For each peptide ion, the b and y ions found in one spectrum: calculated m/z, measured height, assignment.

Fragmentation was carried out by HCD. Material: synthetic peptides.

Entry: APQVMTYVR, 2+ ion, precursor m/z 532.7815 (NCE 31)
169.097   20 [b2]
175.119   26 [y1]
274.187   2 [y2]
297.156   17 [b3]
396.224   12 [b4]
437.251   11 [y3]
497.263   100 [y8 2+]
538.298   30 [y4]
669.339   91 [y5]
768.407   87 [y6]
896.466   61 [y7]
993.519   4 [y8]

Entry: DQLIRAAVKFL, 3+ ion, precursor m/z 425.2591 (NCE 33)
132.102   57 [y1]
244.093   93 [b2]
253.670   2 [y4 2+]
279.170   100 [y2]
289.189   1 [y5 2+]
313.685   3 [b5 2+]
357.177   7 [b3]
402.758   57 [y7 2+]
407.265   26 [y3]
459.300   98 [y8 2+]
506.334   24 [y4]
515.842   47 [y9 2+]
577.371   4 [y5]
648.408   4 [y6]
768.436   2 [b7]
804.509   3 [y7]
867.505   2 [b8]
917.593   2 [y8]

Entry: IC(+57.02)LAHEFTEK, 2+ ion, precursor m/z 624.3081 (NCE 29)
147.113   20 [y1]
274.122   78 [b2]
276.155   10 [y2]
377.203   10 [y3]
387.206   21 [b3]
395.690   9 [y6 2+]
431.209   7 [y7 2+]
458.243   5 [b4]
487.751   14 [y8 2+]
524.271   17 [y4]
567.766   100 [y9 2+]
595.302   7 [b5]
653.314   23 [y5]
724.345   12 [b6]
790.373   47 [y6]
861.410   66 [y7]
871.413   9 [b7]
972.461   4 [b8]
974.494   78 [y8]
1101.503   9 [b9]
1134.525   25 [y9]

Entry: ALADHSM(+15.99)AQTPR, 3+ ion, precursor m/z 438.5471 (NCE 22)
136.589   1 [y2 2+]
175.119   1 [y1]
185.128   13 [b2]
187.113   1 [y3 2+]
251.143   1 [y4 2+]
256.166   1 [b3]
272.172   1 [y2]
286.661   1 [y5 2+]
298.145   1 [b6 2+]
360.179   1 [y6 2+]
371.663   1 [b7 2+]
373.219   3 [y3]
403.695   1 [y7 2+]
407.182   1 [b8 2+]
471.211   1 [b9 2+]
472.224   4 [y8 2+]
501.278   1 [y4]
508.251   1 [b5]
521.735   1 [b10 2+]
529.738   5 [y9 2+]
565.256   100 [y10 2+]
570.261   1 [b11 2+]
572.315   2 [y5]
595.283   1 [b6]
621.798   10 [y11 2+]
719.350   1 [y6]
742.319   1 [b7]
806.383   1 [y7]
813.356   1 [b8]
941.415   1 [b9]
943.441   1 [y8]

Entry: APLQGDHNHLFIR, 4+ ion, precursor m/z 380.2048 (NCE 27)
169.097   9 [b2]
175.119   22 [y1]
218.139   2 [y3 2+]
274.681   8 [y4 2+]
282.181   1 [b3]
288.203   30 [y2]
312.844   9 [y7 3+]
324.155   1 [b9 3+]
343.211   8 [y5 2+]
351.186   1 [y8 3+]
370.193   1 [y9 3+]
400.232   12 [y6 2+]
410.240   1 [b4]
412.879   4 [y10 3+]
417.199   1 [b8 2+]
435.271   100 [y3]
450.574   22 [y11 3+]
468.762   35 [y7 2+]
482.925   29 [y12 3+]
485.728   3 [b9 2+]
526.275   6 [y8 2+]
542.270   1 [b10 2+]
548.355   33 [y4]
554.786   77 [y9 2+]
582.288   1 [b6]
618.815   25 [y10 2+]
675.357   33 [y11 2+]
685.414   17 [y5]
719.347   1 [b7]
799.457   11 [y6]
833.390   1 [b8]
936.516   3 [y7]
1051.543   1 [y8]
1108.565   2 [y9]

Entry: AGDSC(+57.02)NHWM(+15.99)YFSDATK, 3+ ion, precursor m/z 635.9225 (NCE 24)
129.066   37 [b2]
147.113   8 [y1]
244.093   31 [b3]
248.160   5 [y2]
319.198   9 [y3]
331.125   7 [b4]
416.198   2 [y7 2+]
434.225   2 [y4]
489.715   3 [y8 2+]
521.257   18 [y5]
538.190   11 [b9 2+]
582.755   8 [y9 2+]
619.721   4 [b10 2+]
651.285   13 [y10 2+]
668.325   22 [y6]
708.306   28 [y11 2+]
742.257   3 [b7]
788.321   49 [y12 2+]
831.388   30 [y7]
831.837   95 [y13 2+]
889.351   100 [y14 2+]
917.862   100 [y15 2+]
928.337   2 [b8]
978.424   6 [y8]
1164.503   6 [y9]

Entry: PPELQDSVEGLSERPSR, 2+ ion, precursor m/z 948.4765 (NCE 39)
175.119   44 [y1]
195.113   34 [b2]
324.155   100 [b3]
359.204   92 [y3]
437.239   37 [b4]
451.246   15 [y8 2+]
515.305   33 [y4]
565.298   30 [b5]
565.302   30 [y10 2+]
608.818   72 [y11 2+]
644.347   8 [y5]
666.331   9 [y12 2+]
680.325   64 [b6]
731.379   7 [y6]
786.902   36 [y14 2+]
851.424   13 [y15 2+]
866.425   18 [b8]
899.950   80 [y16 2+]
901.485   31 [y8]
995.468   13 [b9]
1030.528   12 [y9]
1129.596   10 [y10]
1216.628   33 [y11]
1331.655   12 [y12]

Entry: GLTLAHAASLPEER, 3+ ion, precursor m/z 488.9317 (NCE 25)
171.113   19 [b2]
175.119   6 [y1]
265.632   44 [y4 2+]
272.160   6 [b3]
304.162   9 [y2]
322.174   3 [y5 2+]
411.727   4 [b9 2+]
433.204   5 [y3]
505.257   14 [y9 2+]
530.257   73 [y4]
540.775   18 [y10 2+]
597.317   18 [y11 2+]
643.341   6 [y5]
647.841   100 [y12 2+]
730.373   12 [y6]
735.415   3 [b8]
801.410   7 [y7]
822.447   12 [b9]
872.447   10 [y8]

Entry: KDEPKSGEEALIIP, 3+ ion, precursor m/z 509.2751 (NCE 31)
116.071   100 [y1]
229.155   7 [y2]
244.129   4 [b2]
373.172   15 [b3]
436.211   1 [b8 2+]
470.225   1 [b4]
500.733   3 [b9 2+]
536.251   27 [b10 2+]
592.793   53 [b11 2+]
598.320   3 [b5]
649.335   13 [b12 2+]
685.352   1 [b6]
705.877   1 [b13 2+]
742.373   1 [b7]
871.416   3 [b8]
1000.458   3 [b9]
1071.495   9 [b10]
1184.579   20 [b11]
1297.663   9 [b12]

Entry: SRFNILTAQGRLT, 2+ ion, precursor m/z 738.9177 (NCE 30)
120.066   6 [y1]
233.150   7 [y2]
244.140   18 [b2]
389.251   3 [y3]
391.209   5 [b3]
416.737   3 [b7 2+]
430.253   4 [y8 2+]
446.272   8 [y4]
505.252   7 [b4]
574.331   9 [y5]
618.336   10 [b5]
622.847   100 [b11 2+]
645.368   15 [y6]
679.389   39 [b12 2+]
731.420   24 [b6]
746.416   33 [y7]
832.468   14 [b7]
859.500   32 [y8]
903.505   13 [b8]
972.584   6 [y9]
1031.563   7 [b9]
1086.627   10 [y10]
1088.585   3 [b10]
1233.695   18 [y11]

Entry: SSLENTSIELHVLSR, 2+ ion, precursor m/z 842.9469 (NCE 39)
175.071   26 [b2]
175.119   39 [y1]
262.151   31 [y2]
288.155   15 [b3]
375.235   62 [y3]
417.198   12 [b4]
474.303   57 [y4]
483.790   2 [y8 2+]
531.241   2 [b5]
577.830   2 [y10 2+]
611.362   79 [y5]
632.289   3 [b6]
724.446   81 [y6]
853.489   92 [y7]
966.573   59 [y8]
1053.605   100 [y9]
1154.653   52 [y10]
1211.590   2 [b11]
1268.696   55 [y11]
1397.738   23 [y12]

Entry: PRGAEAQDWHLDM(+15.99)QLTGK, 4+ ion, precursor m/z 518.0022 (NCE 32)
147.113   31 [y1]
156.095   3 [b3 2+]
191.614   12 [b4 2+]
204.134   39 [y2]
254.161   10 [b2]
256.135   36 [b5 2+]
291.653   35 [b6 2+]
305.182   52 [y3]
311.183   6 [b3]
355.683   10 [b7 2+]
382.220   36 [b4]
413.196   4 [b8 2+]
418.266   25 [y4]
461.239   6 [y8 2+]
508.561   4 [b13 3+]
511.262   100 [b5]
529.769   24 [y9 2+]
546.325   6 [y5]
574.765   7 [b10 2+]
582.299   55 [b6]
622.808   21 [y10 2+]
680.322   41 [y11 2+]
688.821   20 [b12 2+]
693.360   9 [y6]
762.338   22 [b13 2+]
779.870   7 [y13 2+]
808.387   15 [y7]
825.385   7 [b8]
826.368   13 [b14 2+]
921.471   19 [y8]

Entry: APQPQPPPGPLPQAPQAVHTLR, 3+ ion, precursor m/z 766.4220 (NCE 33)
169.097   12 [b2]
175.119   21 [y1]
288.203   6 [y2]
297.156   63 [b3]
389.251   6 [y3]
394.208   7 [b4]
461.267   35 [y8 2+]
496.785   7 [y9 2+]
522.267   26 [b5]
526.310   16 [y4]
560.815   3 [y10 2+]
609.341   38 [y11 2+]
619.320   9 [b6]
625.378   10 [y5]
696.415   12 [y6]
716.373   5 [b7]
791.447   8 [y15 2+]
824.474   13 [y7]
839.973   23 [y16 2+]
870.447   59 [b9]
888.499   27 [y17 2+]
921.526   100 [y8]
967.500   5 [b10]
992.564   25 [y9]
1080.584   47 [b11]
1120.622   8 [y10]
1217.675   41 [y11]

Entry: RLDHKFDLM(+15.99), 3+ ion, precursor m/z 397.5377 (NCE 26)
166.053   62 [y1]
261.643   12 [b4 2+]
270.192   3 [b2]
279.137   12 [y2]
325.690   34 [b5 2+]
385.219   90 [b3]
394.164   1 [y3]
399.224   15 [b6 2+]
403.697   8 [y6 2+]
456.738   77 [b7 2+]
513.280   100 [b8 2+]
522.278   29 [b4]
541.233   2 [y4]
650.373   3 [b5]
669.328   5 [y5]
797.442   1 [b6]
912.469   2 [b7]